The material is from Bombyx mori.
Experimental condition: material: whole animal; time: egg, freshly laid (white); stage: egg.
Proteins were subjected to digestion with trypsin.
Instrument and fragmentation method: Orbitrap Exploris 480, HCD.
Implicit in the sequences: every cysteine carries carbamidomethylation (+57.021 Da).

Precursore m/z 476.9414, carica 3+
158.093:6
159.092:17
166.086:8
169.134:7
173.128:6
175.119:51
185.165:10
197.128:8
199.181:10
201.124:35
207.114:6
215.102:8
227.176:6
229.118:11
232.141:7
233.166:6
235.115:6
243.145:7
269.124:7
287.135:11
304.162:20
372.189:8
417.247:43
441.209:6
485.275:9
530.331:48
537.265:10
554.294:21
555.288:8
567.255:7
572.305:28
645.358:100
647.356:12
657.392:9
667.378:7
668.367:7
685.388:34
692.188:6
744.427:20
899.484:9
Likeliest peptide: KNEISLVDLIER
How sure: almost certain, 99%
Modified residues: none; Formula: C62H109N17O21; Precursor mass error: +2.8 ppm; Explained intensity: 80%; From protein: Zinc finger CCCH domain-containing protein 15 (A0A8R2DP00); Residues: 218-229; Protein's organism: Bombyx mori; Neutral mass: 1427.802 Da
Fragment assignments:
158.093  y1-NH3
173.128  internal IS-CO
175.119  y1
199.181  internal LI-CO
201.124  internal IS
215.102  internal VD
227.176  internal LI
229.118  internal DL
243.145  b2
287.135  y2-NH3
304.162  y2
372.189  b3
417.247  y3
485.275  b4
530.331  y4
554.294  b5-H2O
572.305  b5
645.358  y5
657.392  a6
667.378  b6-H2O
668.367  b6-NH3
685.388  b6
744.427  y6
899.484  b8